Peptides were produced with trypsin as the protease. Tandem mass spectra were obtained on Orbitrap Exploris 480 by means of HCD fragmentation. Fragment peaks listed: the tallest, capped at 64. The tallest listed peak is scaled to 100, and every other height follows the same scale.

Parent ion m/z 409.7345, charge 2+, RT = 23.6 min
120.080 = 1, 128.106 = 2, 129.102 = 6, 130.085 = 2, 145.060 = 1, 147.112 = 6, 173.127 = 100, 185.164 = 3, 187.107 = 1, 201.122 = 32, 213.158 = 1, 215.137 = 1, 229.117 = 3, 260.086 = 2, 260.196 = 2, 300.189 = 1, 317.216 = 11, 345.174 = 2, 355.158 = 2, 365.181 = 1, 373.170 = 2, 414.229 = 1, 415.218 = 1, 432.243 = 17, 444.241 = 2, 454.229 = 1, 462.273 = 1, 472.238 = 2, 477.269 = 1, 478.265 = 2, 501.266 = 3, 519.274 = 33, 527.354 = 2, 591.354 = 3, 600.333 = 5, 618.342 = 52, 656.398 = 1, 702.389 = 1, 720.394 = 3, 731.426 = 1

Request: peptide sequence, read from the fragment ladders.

Charge 2+ and m/z 409.7345 put the neutral mass of the precursor at 817.454 Da.

With water plus a proton (19.018) as the starting point, the y ladder from the C-terminus reads:
y1 147.112: +128.094 = K
y2 260.196: +113.084 = L/I
y3 317.216: +57.020 = G
y4 432.243: +115.027 = perhaps D
y5 519.274: +87.031 = S
y6 618.342: +99.068 = V
y7 731.426: +113.084 = L/I
What is left from the last y ion to MH+: 87.04 = S

Series: b; read from: N-terminus; start: a proton (1.007):
b2 201.122: +200.115 = a mass that would fit L/I + S, or T + V
b3 300.189: +99.067 = V

What the steps support is SLVS[gap 115.027]GLK; they leave the rest open. Leu and Ile weigh the same, so both are written L.

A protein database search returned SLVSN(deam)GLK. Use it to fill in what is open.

The gap of 115.027 is N(deam), calculated 115.027.
The whole peptide comes to 817.455 Da, against 817.454 measured.

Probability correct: 99%
Peak assignments: [(147.112, "y(1)"), (260.196, "y(2)"), (317.216, "y(3)"), (432.243, "y(4)"), (519.274, "y(5)"), (618.342, "y(6)"), (731.426, "y(7)"), (201.122, "b(2)"), (300.189, "b(3)"), (129.102, "y(1)-H2O"), (130.085, "y(1)-NH3"), (415.218, "y(4)-NH3"), (501.266, "y(5)-H2O"), (600.333, "y(6)-H2O"), (173.127, "a(2)"), (185.164, "int LV-CO"), (187.107, "int VS"), (213.158, "int LV"), (260.086, "int SN(deam)G"), (373.170, "int SN(deam)GL")]